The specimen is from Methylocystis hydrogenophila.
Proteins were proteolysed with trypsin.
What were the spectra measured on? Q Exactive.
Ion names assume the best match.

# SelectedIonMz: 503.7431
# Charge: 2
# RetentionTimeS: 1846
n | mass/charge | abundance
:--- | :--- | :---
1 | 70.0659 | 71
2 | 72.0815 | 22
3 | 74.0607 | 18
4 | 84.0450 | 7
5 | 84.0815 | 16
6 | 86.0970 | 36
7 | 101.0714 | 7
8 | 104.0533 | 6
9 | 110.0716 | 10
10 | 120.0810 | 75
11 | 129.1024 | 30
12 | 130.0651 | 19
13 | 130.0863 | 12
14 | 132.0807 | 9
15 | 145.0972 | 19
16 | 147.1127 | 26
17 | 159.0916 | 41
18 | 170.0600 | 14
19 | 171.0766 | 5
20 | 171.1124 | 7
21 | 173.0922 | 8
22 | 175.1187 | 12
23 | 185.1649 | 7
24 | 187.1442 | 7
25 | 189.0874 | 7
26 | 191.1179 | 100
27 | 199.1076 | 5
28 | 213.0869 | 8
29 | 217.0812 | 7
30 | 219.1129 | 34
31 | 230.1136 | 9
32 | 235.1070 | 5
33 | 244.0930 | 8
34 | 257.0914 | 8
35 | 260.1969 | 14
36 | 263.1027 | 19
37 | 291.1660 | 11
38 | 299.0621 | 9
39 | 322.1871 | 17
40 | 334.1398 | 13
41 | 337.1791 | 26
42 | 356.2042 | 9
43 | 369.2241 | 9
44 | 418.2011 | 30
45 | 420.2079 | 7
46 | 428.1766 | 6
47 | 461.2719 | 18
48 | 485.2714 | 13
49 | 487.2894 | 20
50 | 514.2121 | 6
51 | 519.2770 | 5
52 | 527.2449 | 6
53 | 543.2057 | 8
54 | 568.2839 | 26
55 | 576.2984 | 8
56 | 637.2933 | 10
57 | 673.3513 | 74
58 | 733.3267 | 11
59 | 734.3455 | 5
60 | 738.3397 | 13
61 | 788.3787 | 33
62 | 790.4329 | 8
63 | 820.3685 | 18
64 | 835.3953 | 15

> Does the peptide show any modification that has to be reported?
No, none to report.

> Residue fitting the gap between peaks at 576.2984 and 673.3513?
The two peaks differ by 97.0529; this matches proline (P), residue mass 97.0528.

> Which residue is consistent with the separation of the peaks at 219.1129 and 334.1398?
The peaks are 115.0269 apart, matching aspartate (D) with residue mass 115.0269.

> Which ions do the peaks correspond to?
ion	m/z
y1	147.11
y5	461.27
y6	576.30
y7	673.35
y7(2+)	337.18
y8	788.38
b2	219.11
b3	334.14
y1-18	129.10
y1-17	130.09
a2	191.12
int. AV	171.11
int. DP	213.09
int. FD-28	235.11
int. FD	263.10
int. PDSGA	428.18
int. PDSGAV	527.24
imm P	70.07
imm V	72.08
imm K-17	84.08
imm F	120.08

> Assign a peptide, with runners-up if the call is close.
AFDPDSGAVK (confident)

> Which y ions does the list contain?
y1, y5, y6, y7 and y8.

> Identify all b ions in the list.
b2 and b3.

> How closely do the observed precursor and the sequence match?
Error in ppm: -5.0 (calculated m/z 503.7456).